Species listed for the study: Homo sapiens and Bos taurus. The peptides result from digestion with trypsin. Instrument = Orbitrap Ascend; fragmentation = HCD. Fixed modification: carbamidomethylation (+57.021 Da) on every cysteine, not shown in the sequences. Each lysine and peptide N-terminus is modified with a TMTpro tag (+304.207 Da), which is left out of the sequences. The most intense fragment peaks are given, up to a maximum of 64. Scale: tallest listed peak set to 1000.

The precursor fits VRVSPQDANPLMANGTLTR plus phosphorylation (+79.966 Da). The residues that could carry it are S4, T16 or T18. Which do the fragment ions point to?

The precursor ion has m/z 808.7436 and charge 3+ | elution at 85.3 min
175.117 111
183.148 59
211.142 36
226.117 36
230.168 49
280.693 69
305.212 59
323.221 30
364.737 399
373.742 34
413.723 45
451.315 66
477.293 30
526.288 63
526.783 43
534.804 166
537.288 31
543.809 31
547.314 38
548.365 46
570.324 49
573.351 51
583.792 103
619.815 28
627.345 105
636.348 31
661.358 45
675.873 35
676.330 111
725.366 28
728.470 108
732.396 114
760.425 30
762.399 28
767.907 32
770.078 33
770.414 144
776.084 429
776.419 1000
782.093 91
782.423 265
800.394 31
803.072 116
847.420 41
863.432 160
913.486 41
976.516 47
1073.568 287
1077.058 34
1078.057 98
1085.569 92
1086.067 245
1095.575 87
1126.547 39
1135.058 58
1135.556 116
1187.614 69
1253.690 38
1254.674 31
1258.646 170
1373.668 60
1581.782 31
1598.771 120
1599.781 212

Position of the modification: S4. Written out: VRVS(ph)PQDANPLMANGTLTR. Looking at y8 at 863.432, y10 at 1073.568 and y12 at 1258.646, the match is with S4, not with T16. The evidence from y8 at 863.432, y10 at 1073.568 and y12 at 1258.646 fits S4 and not T18.

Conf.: near certain, 99%
Matched peaks:
ion	m/z
precursor-H3PO4 3+ iso1	776.42
precursor-H3PO4 3+	776.08
b4-H3PO4 2+	364.74
y10	1073.57
y15 iso1	1599.78
y12	1258.65
b7-H3PO4 2+	534.80
y8	863.43
y15	1598.77
precursor-NH3 3+	803.07
y7	732.40
y1	175.12
b9 2+	676.33
b4-H3PO4	728.47
b9-H3PO4 2+	627.35
b7 2+	583.79
b2 2+	280.69
y11	1187.61
y13	1373.67
whole tag	305.21
internal PL-CO	183.15
b8-H3PO4 2+	570.32
y9	976.52
b4 2+	413.72
y6	661.36
y5	547.31
b9-H3PO4	1253.69
internal PQ	226.12
internal PL	211.14
b10-H3PO4 2+	675.87
y10 2+	537.29
b6-H3PO4 2+	477.29